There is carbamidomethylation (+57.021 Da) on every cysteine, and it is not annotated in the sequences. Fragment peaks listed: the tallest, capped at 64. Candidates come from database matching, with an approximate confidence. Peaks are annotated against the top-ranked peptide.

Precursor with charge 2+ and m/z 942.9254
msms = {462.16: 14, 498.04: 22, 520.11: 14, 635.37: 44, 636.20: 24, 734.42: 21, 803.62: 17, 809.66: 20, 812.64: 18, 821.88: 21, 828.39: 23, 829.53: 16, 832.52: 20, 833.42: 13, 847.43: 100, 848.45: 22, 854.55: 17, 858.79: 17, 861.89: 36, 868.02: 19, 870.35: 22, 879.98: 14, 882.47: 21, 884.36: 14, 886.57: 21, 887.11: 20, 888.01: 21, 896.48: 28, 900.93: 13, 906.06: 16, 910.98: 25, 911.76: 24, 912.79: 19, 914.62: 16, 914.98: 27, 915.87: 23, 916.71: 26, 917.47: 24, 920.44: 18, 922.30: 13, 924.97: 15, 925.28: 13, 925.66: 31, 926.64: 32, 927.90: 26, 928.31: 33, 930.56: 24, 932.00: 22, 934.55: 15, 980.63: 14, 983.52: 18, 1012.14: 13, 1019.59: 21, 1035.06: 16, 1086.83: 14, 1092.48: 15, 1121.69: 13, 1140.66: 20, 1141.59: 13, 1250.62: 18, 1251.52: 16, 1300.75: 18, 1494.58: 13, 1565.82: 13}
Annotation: y5 = 635.37, y6 +V = 734.42, y7 +L = 847.43, y14^2 = 886.57, b7 = 925.66, b10 +ILV = 1250.62, b12 +DE = 1494.58, y7 isotope = 848.45, b10 isotope = 1251.52
Peptide call: LMFEDECILVDETDR (almost certain)
Calculated mass: 1883.8281 Da
Precursor mass error: +4.3 ppm
Matched intensity: 21%
Precursor neutral mass: 1883.836 Da
Order not shown by the fragments: M2-C7, D11-E12, T13-R15

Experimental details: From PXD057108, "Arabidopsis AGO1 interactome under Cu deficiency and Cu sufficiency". The sample is from Arabidopsis thaliana. Seedlings grown 12 days on Cu-sufficient or Cu-deficient plates; TST-AGO1 complexes purified on Strep-Tactin XT; short SDS-PAGE, in-gel trypsin digestion, C18 desalting; nanoLC C18 60 min gradient, Orbitrap Fusion positive DDA Top50 with CID ion-trap MS/MS. The sample: strain: Col-0; material: seedlings; time: 12 days growth; extract: Strep-Tactin affinity purification of TST-AGO1 complexes. Proteolytic enzyme: trypsin. Instrument and fragmentation method: Orbitrap Fusion, CID. Fragment masses are of low resolution, good to about 0.5 m/z.